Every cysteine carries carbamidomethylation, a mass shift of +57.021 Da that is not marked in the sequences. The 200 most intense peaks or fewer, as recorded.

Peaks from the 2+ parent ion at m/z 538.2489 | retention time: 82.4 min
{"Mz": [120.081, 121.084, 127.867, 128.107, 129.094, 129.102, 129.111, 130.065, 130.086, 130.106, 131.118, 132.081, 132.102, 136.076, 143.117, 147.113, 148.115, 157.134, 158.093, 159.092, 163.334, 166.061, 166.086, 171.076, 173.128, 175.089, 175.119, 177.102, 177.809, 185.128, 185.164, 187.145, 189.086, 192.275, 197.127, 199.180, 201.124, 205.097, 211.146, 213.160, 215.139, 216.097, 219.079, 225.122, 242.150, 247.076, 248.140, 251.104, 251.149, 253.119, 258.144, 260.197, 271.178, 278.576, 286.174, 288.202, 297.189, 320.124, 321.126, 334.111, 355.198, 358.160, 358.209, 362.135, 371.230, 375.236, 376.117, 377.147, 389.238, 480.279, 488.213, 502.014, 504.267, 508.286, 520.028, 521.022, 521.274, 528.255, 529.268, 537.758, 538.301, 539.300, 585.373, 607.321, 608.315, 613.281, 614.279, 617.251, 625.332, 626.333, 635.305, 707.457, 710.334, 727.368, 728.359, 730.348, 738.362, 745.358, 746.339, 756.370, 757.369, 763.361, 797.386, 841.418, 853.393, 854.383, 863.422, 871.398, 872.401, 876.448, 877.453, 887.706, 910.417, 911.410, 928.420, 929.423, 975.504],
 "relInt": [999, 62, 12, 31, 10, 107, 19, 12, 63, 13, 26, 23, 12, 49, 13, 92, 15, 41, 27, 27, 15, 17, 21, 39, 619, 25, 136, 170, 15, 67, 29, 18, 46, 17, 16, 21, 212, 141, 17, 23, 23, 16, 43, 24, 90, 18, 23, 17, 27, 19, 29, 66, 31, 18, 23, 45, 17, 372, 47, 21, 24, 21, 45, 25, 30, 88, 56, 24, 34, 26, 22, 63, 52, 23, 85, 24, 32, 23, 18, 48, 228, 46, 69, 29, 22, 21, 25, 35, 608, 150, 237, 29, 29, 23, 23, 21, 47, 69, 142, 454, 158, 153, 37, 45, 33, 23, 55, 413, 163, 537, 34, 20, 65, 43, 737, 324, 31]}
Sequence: FGDMSYSIR
Confidence in the match: 99%
Close rivals: none in contention
Modified residues: none
Monoisotopic mass: 1074.4804 Da
Matched intensity: 54%
Bond coverage: 7 of 8
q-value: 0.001
Observed mass: 1074.483 Da
Stretches of unproven order: S5-Y6
Peak identities: 120.081 imm. F, 121.084 imm. F 13C, 136.076 imm. Y, 158.093 y1-17, 175.119 y1, 177.102 a2, 205.097 b2, 219.079 MS internal, 247.076 DM internal, 251.104 SY internal, 271.178 y2-17, 288.202 y2, 320.124 b3, 321.126 b3 13C, 358.209 y3-17, 375.236 y3, 521.274 y4-17, 607.321 y5-18, 625.332 y5, 626.333 y5 13C, 738.362 y6-18, 756.370 y6, 757.369 y6 13C, 853.393 y7-18, 854.383 y7-17, 871.398 y7, 872.401 y7 13C, 910.417 y8-18, 928.420 y8, 929.423 y8 13C
Further peaks fit a co-eluting peptide: TVLQMDELK (2+, m/z 538.79): 147.113 y1, 201.124 b2, 260.197 y2, 389.238 y3, 504.267 y4, 635.305 y5, 763.361 y6, 876.448 y7

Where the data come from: Organism of origin: Homo sapiens. The sample: strain: HEK293T; material: cells; genotype: 3x-FLAG-viperin overexpression; treatment: anti-FLAG pull-down; extract: anti-FLAG immunoprecipitation. Proteins were proteolysed with trypsin. Mass spectrometer Orbitrap Fusion, fragmentation HCD.